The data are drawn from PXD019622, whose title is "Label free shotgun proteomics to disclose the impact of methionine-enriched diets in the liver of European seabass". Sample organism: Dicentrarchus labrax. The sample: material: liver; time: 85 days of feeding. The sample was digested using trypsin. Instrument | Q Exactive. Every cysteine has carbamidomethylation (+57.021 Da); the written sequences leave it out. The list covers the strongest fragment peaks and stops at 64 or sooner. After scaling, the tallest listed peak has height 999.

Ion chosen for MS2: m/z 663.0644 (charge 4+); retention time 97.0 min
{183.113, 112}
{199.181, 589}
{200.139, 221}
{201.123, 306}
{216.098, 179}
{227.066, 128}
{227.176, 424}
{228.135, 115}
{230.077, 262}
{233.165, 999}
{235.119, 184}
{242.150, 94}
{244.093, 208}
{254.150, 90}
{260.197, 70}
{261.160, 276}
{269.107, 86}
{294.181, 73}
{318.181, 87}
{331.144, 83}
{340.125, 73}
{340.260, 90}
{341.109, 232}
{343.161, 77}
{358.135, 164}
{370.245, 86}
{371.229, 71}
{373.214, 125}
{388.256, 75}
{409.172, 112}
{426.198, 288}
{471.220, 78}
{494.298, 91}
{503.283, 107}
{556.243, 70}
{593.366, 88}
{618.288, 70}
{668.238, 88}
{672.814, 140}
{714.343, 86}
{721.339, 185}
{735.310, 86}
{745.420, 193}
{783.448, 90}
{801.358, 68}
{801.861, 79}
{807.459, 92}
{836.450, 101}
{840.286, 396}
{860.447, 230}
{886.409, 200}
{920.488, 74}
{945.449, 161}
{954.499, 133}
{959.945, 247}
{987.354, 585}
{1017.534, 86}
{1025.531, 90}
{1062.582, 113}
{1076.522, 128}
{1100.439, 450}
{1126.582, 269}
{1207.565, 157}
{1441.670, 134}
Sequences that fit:
1. FIQDNIFGICPHMTDDNKDQLK (high, 99%)
Mods: only the fixed ones; Elemental formula: C115H177N31O37S2; Calculated monoisotopic mass: 2648.2363 Da; Error: -2.9 ppm; Bond coverage: 14 of 21; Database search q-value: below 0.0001; Precursor neutral mass: 2648.228 Da; Residues the ladder does not order: F1-I2, Q3-N5, G8-I9, T14-D15, N17-K18, L21-K22
Interpreted peaks: 233.165 [a2] | 261.160 [b2] | 959.945 [y16^2+] | 860.447 [y7] | 886.409 [y15^2+] | 745.420 [y6] | 721.339 [y12^2+] | 358.135 [int(QDN)] | 1207.565 [y10] | 672.814 [y11^2+] | 1441.670 [y12] | 1076.522 [y9] | 373.214 [y6^2+] | 503.283 [y4] | 318.181 [int(IFG)] | 714.343 [b6-17] | 370.245 [y3-18] | 331.144 [int(GIC)] | 801.861 [y13^2+ isotope] | 471.220 [int(IQDN)] | 343.161 [int(DNI)] | 388.256 [y3] | 371.229 [y3-17] | 618.288 [b5] | 260.197 [y2] | 801.358 [y13^2+]